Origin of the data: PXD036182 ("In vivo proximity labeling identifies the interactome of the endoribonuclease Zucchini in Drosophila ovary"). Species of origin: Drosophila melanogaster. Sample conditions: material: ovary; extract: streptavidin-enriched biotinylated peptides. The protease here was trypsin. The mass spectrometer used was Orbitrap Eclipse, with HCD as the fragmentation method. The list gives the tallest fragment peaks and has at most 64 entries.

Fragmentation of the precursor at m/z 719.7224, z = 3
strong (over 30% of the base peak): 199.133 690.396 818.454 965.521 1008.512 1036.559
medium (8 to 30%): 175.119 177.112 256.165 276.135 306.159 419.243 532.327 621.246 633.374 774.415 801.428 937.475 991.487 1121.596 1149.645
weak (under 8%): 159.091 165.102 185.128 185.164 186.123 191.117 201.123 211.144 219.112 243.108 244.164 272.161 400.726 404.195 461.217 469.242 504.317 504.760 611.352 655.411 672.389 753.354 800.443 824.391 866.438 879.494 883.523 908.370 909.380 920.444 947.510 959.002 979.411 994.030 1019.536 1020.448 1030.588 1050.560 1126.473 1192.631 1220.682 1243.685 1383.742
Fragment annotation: y1 175.119, y2 306.159, y3 419.243, y4 532.327, y5 633.374, y6 690.396, y7 818.454, y8 965.521, y9 1036.559, y10 1149.645, y11 1220.682, y12 1383.742, b3 256.165, b6 611.352, b7 774.415, b8 937.475, b9 1008.512, b10 1121.596, b11 1192.631, y6-H2O 672.389, y7-H2O 800.443, y7-NH3 801.428, y7-H2O++ 400.726, y8-H2O 947.510, y9-NH3 1019.536, b8-NH3 920.444, b9-NH3 991.487, int(AL) 185.128, int(AF-CO) 191.117, int(AF) 219.112, int(NQ) 243.108, int(GTL) 272.161, int(FQ) 276.135
Peptide: AALLNQYYALAFQGTLIMR - 99%
Modified residues: none
Calculated mass: 2156.1452 Da
Backbone bonds with an ion: 14 of 18
Organism: Drosophila melanogaster
Likely interfering peptide: ASGKLVVLDFFATWC(+57.02)GPC(+57.02)K, 3+, precursor 719.36. Ions: y3 404.195, y4 461.217, y5 621.246, b7 655.411, b9 883.523, y7 908.370, y8 979.411, b10 1030.588, y9 1126.473